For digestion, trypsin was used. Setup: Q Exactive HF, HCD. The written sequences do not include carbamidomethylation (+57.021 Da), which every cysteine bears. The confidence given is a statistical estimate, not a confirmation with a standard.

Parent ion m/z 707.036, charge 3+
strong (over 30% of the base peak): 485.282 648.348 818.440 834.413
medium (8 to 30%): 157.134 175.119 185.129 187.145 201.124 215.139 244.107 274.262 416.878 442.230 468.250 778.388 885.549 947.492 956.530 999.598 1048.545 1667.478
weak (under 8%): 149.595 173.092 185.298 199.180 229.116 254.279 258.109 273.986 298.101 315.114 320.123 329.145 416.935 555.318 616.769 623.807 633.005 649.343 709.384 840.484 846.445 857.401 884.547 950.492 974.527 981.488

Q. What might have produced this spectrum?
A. IAEQIATLCATLGEYPNVR (confident, 99%)

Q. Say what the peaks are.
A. a2 157.134 | internal AT 173.092 | y1 175.119 | b2 185.129 | internal TL-CO 187.145 | internal TL 215.139 | internal EQ 258.109 | internal AEQ 329.145 | b4 442.230 | y4 485.282 | b5 555.318 | y5 648.348 | b7-H2O 709.384 | y7 834.413 | b8 840.484 | y8 947.492 | y9 1048.545

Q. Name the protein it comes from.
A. Protein ROP (Rop, Q07327), residues 183 to 201.

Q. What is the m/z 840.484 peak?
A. For m/z 840.484, the assignment is b8: the first 8 residues (IAEQIATL), charge 1+.

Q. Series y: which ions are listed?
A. y1, y4, y5, y7, y8 and y9.